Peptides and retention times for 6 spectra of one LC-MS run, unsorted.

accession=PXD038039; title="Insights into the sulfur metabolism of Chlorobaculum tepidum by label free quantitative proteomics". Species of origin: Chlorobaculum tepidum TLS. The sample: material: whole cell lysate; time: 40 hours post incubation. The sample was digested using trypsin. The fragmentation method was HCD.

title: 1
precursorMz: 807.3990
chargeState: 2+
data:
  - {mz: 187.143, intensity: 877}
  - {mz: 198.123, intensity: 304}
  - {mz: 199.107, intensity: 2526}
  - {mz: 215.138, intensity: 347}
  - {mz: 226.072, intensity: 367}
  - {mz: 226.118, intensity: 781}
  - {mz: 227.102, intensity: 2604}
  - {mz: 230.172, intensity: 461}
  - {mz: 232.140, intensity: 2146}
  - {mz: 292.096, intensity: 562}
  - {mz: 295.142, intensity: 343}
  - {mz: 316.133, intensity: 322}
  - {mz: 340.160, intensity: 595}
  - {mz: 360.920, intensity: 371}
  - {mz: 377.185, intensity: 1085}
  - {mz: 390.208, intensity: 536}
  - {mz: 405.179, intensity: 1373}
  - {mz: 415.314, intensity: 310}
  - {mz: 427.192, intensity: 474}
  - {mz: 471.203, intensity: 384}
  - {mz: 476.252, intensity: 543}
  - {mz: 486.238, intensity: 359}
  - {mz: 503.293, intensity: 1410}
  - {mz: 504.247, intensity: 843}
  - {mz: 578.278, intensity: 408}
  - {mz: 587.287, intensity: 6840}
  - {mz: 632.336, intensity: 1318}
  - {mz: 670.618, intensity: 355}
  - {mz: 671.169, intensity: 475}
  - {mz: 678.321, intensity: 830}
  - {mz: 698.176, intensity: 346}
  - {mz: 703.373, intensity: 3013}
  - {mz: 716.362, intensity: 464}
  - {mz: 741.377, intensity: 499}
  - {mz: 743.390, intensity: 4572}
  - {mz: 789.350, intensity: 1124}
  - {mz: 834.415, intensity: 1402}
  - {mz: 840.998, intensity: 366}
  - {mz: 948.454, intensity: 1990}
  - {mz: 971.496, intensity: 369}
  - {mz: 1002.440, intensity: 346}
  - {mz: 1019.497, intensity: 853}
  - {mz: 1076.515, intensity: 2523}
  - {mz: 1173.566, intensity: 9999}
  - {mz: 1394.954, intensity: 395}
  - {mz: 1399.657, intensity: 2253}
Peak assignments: 187.143: a2 | 199.107: internal TP | 215.138: b2 | 226.118: internal PGA | 227.102: internal PE | 340.160: internal PGAN | 390.208: y3 | 471.203: internal PGANM | 503.293: y4 | 578.278: y11-H2O^2+ | 587.287: y11^2+ | 632.336: y5 | 703.373: y6 | 834.415: y7 | 948.454: y8 | 1019.497: y9 | 1076.515: y10 | 1173.566: y11 | 1399.657: y13
Ranking:
1. ITPEPGANMAELQSR: 99%
Recorded at 87.7 min

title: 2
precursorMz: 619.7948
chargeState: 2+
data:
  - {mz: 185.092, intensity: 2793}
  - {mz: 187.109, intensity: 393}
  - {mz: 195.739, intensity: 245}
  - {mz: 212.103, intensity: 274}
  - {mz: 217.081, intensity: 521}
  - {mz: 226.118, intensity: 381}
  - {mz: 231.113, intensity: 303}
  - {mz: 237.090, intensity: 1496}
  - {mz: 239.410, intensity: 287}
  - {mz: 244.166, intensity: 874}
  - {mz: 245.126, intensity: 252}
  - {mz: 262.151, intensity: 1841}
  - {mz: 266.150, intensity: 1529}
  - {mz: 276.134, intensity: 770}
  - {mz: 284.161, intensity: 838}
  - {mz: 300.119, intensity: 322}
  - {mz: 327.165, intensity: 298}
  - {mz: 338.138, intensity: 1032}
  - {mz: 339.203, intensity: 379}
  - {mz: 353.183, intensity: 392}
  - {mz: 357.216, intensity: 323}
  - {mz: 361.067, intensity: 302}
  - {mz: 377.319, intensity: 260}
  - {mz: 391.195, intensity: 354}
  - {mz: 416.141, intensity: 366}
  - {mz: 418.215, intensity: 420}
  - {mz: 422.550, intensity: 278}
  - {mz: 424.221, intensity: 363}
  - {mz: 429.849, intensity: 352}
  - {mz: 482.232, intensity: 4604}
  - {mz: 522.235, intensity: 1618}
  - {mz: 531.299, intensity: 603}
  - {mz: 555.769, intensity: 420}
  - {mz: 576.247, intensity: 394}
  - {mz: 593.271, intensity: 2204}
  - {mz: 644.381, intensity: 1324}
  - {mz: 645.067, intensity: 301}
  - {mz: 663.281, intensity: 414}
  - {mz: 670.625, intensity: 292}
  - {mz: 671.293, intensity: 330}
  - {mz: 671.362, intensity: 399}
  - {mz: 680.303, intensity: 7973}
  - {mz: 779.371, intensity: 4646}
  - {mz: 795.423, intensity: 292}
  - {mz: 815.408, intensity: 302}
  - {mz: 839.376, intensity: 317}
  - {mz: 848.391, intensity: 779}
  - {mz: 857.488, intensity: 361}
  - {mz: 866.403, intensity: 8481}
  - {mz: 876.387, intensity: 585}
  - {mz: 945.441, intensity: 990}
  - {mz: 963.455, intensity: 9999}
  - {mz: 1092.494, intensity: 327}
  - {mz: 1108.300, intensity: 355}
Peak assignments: 185.092: internal PS | 187.109: internal SV | 217.081: internal ES | 245.126: y2-NH3 | 262.151: y2 | 266.150: internal PSV-H2O | 276.134: b3 | 284.161: internal PSV | 391.195: y3 | 482.232: y9^2+ | 522.235: y4 | 555.769: y10^2+ | 576.247: y5-NH3 | 593.271: y5 | 663.281: y6-NH3 | 680.303: y6 | 779.371: y7 | 848.391: b9 | 866.403: y8 | 945.441: y9-H2O | 963.455: y9
Ranking:
1. AGFPSVSAMESR: 99%
Recorded at 96.1 min

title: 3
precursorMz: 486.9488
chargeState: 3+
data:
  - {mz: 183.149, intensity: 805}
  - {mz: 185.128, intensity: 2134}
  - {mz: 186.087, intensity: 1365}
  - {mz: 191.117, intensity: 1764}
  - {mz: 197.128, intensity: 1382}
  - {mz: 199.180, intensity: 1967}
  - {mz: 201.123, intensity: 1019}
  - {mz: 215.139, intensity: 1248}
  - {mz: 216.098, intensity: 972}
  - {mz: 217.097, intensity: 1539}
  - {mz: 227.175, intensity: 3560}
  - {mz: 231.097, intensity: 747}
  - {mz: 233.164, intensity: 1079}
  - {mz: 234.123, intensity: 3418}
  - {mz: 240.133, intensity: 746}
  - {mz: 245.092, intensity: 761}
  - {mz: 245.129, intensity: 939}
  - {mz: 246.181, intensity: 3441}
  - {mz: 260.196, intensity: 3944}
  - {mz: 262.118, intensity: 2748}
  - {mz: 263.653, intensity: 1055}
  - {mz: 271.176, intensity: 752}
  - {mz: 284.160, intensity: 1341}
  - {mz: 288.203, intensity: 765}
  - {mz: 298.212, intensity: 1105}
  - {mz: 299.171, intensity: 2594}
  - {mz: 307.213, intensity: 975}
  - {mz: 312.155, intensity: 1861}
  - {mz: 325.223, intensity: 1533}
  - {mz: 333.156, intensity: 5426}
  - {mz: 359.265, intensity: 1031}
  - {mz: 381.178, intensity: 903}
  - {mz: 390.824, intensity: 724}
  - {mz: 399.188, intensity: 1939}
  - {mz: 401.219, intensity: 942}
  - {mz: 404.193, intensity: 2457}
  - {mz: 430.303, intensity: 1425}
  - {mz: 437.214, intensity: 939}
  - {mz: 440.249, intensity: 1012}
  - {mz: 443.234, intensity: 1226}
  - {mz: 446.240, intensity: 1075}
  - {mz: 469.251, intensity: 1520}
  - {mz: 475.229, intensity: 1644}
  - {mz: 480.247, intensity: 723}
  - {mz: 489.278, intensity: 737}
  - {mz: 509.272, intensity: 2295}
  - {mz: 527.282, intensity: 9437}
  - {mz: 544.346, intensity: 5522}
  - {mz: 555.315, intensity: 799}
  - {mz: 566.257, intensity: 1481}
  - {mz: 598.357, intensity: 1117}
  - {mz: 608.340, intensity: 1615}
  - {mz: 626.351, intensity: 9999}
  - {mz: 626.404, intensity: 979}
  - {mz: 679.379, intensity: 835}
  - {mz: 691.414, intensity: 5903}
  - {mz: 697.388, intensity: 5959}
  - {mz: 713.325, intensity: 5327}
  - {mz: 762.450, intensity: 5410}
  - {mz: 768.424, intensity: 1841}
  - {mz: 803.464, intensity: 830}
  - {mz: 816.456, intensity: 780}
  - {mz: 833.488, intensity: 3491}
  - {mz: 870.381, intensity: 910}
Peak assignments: 185.128: internal AI | 186.087: internal NA | 197.128: internal PV | 234.123: internal FN-CO | 246.181: y2 | 262.118: internal FN | 299.171: internal NAI | 307.213: b3-H2O | 312.155: internal PVD | 325.223: b3 | 333.156: internal AFN | 359.265: y3 | 399.188: internal PVDS | 404.193: internal AAFN | 430.303: y4 | 440.249: b4 | 446.240: internal FNAI | 509.272: b5-H2O | 527.282: b5 | 544.346: y5 | 598.357: a6 | 608.340: b6-H2O | 626.351: b6 | 679.379: b7-H2O | 691.414: y6 | 697.388: b7 | 762.450: y7 | 768.424: b8 | 816.456: y8-NH3 | 833.488: y8
Ranking:
1. KPVDSVAAFNAIVK: 99%
Recorded at 116.4 min

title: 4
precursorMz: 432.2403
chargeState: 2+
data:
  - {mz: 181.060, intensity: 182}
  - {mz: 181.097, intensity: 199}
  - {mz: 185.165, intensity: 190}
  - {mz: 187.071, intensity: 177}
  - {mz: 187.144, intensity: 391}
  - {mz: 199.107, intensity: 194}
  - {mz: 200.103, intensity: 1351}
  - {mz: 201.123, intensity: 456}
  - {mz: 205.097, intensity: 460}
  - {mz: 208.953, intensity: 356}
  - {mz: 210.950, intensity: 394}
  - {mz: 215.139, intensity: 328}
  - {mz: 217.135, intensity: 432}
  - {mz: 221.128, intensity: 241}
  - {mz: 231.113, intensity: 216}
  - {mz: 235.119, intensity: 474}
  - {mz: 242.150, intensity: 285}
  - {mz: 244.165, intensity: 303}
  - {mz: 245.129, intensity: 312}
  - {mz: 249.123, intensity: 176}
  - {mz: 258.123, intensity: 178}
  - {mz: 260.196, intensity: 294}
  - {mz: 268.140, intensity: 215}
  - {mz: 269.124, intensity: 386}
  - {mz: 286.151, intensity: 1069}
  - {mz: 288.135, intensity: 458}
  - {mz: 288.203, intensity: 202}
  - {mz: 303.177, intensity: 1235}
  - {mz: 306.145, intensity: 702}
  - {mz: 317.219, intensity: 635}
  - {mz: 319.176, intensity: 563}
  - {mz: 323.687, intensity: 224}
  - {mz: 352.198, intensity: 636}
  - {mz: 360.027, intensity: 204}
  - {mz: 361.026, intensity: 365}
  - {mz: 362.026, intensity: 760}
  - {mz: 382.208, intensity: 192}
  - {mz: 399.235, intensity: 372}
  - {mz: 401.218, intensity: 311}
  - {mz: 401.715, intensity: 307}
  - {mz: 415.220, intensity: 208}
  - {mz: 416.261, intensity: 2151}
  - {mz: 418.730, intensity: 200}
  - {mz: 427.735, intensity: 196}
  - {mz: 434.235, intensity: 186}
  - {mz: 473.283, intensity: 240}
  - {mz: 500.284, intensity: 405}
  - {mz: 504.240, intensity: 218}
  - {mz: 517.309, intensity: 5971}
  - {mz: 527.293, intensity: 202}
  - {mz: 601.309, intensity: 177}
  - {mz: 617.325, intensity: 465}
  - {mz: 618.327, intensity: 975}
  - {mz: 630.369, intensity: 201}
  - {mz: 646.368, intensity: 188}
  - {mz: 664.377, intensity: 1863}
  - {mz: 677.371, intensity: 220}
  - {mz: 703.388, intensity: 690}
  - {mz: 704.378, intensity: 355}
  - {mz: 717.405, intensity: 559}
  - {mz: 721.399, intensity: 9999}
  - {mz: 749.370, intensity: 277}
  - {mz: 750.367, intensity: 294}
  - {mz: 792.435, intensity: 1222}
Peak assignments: 187.144: internal TL-CO | 200.103: b3 | 205.097: internal GF | 215.139: internal TL | 221.128: internal FT-CO | 231.113: internal FT-H2O | 242.150: internal LQ | 249.123: internal FT | 286.151: y2-NH3 | 288.135: internal GFT-H2O | 303.177: y2 | 306.145: internal GFT | 323.687: y5-H2O^2+ | 352.198: y6-H2O^2+ | 399.235: y3-NH3 | 416.261: y3 | 500.284: y4-NH3 | 517.309: y4 | 646.368: y5-H2O | 664.377: y5 | 703.388: y6-H2O | 704.378: y6-NH3 | 721.399: y6 | 792.435: y7
Ranking:
1. AAGFTLQR: 99%
Recorded at 69.3 min

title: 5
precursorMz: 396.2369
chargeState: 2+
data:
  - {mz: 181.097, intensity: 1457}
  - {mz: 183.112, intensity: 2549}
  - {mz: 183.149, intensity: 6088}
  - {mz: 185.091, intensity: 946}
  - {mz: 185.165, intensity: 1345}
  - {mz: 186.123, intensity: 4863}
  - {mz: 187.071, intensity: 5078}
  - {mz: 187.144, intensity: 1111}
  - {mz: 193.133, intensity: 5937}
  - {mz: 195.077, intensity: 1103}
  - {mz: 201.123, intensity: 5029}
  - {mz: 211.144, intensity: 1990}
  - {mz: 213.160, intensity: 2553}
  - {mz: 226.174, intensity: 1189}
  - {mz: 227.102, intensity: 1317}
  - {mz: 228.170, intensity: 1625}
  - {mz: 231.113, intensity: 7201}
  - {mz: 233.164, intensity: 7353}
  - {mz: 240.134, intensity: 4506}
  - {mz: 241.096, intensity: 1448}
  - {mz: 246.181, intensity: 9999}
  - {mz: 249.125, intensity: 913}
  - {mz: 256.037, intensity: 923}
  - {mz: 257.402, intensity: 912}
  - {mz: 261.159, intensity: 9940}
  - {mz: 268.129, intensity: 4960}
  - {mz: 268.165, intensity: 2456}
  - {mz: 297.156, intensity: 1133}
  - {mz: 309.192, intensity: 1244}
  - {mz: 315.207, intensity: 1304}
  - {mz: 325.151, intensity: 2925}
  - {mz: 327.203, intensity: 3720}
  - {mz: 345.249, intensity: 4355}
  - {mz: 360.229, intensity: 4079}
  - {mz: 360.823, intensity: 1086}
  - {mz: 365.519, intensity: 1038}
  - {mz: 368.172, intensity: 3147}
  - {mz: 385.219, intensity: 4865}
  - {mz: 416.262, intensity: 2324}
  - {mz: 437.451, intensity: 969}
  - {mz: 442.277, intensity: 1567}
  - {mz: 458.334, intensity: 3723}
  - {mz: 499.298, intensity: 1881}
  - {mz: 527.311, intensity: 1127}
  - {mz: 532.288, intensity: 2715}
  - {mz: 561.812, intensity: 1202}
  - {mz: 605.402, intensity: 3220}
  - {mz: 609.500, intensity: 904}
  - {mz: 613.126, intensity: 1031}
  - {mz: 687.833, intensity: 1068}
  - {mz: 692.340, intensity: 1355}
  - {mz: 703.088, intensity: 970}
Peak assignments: 187.071: b2 | 228.170: y2-H2O | 246.181: y2 | 345.249: y3 | 458.334: y4 | 605.402: y5
Ranking:
1. GEFLVVK: 98%
Recorded at 91.4 min

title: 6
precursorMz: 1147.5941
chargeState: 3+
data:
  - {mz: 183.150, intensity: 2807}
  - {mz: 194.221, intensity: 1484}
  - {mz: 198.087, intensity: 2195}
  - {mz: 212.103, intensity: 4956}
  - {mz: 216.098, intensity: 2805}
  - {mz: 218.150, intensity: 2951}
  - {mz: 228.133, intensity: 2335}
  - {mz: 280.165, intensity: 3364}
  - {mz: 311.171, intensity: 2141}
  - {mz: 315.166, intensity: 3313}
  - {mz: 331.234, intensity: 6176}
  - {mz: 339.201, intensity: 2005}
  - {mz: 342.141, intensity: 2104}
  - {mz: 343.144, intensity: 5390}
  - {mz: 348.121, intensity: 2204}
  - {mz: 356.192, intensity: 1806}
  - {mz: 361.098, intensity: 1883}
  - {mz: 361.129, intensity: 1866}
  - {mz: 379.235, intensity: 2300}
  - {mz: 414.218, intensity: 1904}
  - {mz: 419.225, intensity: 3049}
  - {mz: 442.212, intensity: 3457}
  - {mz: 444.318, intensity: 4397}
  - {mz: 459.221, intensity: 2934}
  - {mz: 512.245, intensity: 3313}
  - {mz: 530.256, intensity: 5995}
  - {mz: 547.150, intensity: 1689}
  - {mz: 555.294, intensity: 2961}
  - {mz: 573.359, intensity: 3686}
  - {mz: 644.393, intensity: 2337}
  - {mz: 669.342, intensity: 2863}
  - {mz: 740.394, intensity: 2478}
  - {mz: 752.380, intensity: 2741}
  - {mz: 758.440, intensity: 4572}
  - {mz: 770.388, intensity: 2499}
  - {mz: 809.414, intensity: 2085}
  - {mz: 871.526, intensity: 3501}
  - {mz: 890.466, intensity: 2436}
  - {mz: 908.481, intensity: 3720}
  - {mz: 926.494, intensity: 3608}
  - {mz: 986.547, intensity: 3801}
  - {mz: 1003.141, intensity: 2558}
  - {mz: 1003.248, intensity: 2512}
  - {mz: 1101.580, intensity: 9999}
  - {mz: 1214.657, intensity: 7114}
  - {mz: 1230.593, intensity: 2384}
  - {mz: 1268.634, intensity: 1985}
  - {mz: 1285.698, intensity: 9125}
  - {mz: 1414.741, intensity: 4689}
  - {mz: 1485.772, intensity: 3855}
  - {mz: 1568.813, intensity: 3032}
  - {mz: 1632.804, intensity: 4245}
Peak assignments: 198.087: internal SQ-H2O | 212.103: internal PN | 216.098: internal SQ | 218.150: y2 | 228.133: b3 | 311.171: internal VPN | 315.166: b4 | 331.234: y3 | 339.201: internal QPI | 343.144: internal PNM | 348.121: internal M(+15.99)AE | 442.212: internal VPNM | 444.318: y4 | 512.245: b6-H2O | 530.256: b6 | 555.294: internal PNMVL | 573.359: y5 | 644.393: y6 | 669.342: internal PNMVLN | 740.394: b8 | 758.440: y7 | 809.414: b9-H2O | 871.526: y8 | 908.481: b10-H2O | 926.494: b10 | 986.547: y9 | 1101.580: y10 | 1214.657: y11 | 1268.634: b13 | 1285.698: y12 | 1414.741: y13 | 1485.772: y14 | 1568.813: y15-CH4SO | 1632.804: y15
Ranking:
1. AVGSSQPISVPNMVLNTIM(+15.99)AEALDDLNAEILAK: 98%
Recorded at 192.2 min